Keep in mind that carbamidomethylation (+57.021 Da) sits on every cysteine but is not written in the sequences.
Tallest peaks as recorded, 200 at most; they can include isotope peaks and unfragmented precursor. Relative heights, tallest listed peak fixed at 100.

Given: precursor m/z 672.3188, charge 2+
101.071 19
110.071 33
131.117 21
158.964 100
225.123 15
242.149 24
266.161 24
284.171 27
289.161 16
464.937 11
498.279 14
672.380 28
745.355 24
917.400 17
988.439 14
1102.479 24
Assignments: y2 +NR 289.16, y6 745.36, y8 +GD 917.40, y9 +A 988.44, y10 +N 1102.48, b2 +IQ 242.15, b2-NH3 225.12, immonium Q 101.07
Leading candidate: IQNAGDQAQENR
How sure: very likely, 90%
Mods: none; Precursor error: +0.4 ppm; Species: Rattus norvegicus; Cleavage: one end was not made by the enzyme

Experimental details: Origin (species): Rattus norvegicus. Conditions of this sample: method: nanoLC-MS/MS, data-dependent acquisition, label-free. The sample was digested using trypsin.